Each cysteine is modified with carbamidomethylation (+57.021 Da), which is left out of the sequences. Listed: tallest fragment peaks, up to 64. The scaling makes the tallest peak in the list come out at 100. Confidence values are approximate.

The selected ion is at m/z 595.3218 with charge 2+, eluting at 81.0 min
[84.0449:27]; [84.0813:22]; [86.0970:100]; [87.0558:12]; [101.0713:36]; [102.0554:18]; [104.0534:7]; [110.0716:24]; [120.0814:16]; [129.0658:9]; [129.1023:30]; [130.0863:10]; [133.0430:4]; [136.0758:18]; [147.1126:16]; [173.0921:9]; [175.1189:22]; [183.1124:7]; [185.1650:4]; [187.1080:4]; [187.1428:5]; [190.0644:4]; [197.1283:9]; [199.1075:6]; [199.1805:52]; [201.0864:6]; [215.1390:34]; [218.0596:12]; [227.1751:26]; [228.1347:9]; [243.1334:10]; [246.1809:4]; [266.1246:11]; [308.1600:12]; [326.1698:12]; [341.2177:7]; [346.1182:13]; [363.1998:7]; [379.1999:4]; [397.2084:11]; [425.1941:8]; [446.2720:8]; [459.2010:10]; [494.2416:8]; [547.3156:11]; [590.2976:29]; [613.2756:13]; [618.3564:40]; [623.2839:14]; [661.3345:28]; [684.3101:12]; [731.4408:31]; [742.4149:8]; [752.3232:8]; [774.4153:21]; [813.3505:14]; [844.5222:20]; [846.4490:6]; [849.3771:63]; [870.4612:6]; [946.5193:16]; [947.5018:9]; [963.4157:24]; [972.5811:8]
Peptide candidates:
1) GCQLIATGTLR (99%)
Modifications: only the fixed ones
Formula: C49H88N16O16S
Calculated monoisotopic mass: 1188.6285 Da
Precursor error: +0.5 ppm
Organism: Mus musculus
Precursor neutral mass: 1188.629 Da
Residues whose order the peaks leave open: G1-C2, G8-L10
Ion assignments: 175.1189 (y1) | 446.2720 (y4) | 547.3156 (y5) | 618.3564 (y6) | 731.4408 (y7) | 844.5222 (y8) | 972.5811 (y9) | 218.0596 (b2) | 346.1182 (b3) | 459.2010 (b4) | 190.0644 (a2) | 84.0449 (immonium Q-NH3) | 86.0970 (immonium L/I) | 101.0713 (immonium Q) | 133.0430 (immonium C(cam))

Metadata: Sample species: Mus musculus. Sample conditions: material: whole brain lysate immunoprecipitate; treatment: anti-Gαo IP, GTPγS; dose: 100 µM nucleotide; extract: gel plug in-gel tryptic digest. The proteins underwent trypsin digestion. Instrument = Q Exactive Plus.